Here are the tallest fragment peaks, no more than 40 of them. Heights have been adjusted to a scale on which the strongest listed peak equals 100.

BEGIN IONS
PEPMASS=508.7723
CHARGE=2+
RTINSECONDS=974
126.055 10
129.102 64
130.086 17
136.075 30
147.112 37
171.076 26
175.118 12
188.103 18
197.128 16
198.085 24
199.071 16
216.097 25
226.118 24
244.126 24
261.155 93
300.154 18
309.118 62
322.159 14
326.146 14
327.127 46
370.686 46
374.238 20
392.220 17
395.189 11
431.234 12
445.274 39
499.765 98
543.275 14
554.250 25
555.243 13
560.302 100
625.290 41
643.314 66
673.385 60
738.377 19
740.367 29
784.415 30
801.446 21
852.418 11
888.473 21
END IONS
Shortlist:
  QSQIDAINK 99%
Modifications: none | Chemical formula: C42H73N13O16 | Calculated mass: 1015.5298 Da | Precursor error: +0.2 ppm | Explained intensity: 72% | Cleavages seen: 8 of 8 | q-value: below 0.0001 | Source protein: RNA polymerase II-associated factor 1 homolog (pafo-1, P90783) | Organism: Caenorhabditis elegans | Precursor neutral mass: 1015.530 Da
Ion assignments: 147.112: y1 +K, 261.155: y2 +N, 374.238: y3 +I, 445.274: y4 +A, 560.302: y5 +D, 673.385: y6 +I, 801.446: y7 +Q, 888.473: y8 +S, 216.097: b2 +QS, 129.102: y1-H2O, 130.086: y1-NH3, 244.126: y2-NH3, 543.275: y5-NH3, 784.415: y7-NH3, 392.220: y7-H2O²⁺, 198.085: b2-H2O, 199.071: b2-NH3, 326.146: b3-H2O, 327.127: b3-NH3, 554.250: b5-H2O, 555.243: b5-NH3, 625.290: b6-H2O, 738.377: b7-H2O, 852.418: b8-H2O, 188.103: a2, 499.765: prec-H2O²⁺, 300.154: IDA internal

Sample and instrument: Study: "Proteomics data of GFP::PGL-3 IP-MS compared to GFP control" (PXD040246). The biological source of the sample is Caenorhabditis elegans. The sample: material: embryos; treatment: heat stress (26 °C); extract: GFP-Trap immunoprecipitation. The proteins had been digested by trypsin. The measurements used Orbitrap Exploris 480 as the mass spectrometer and HCD for fragmentation.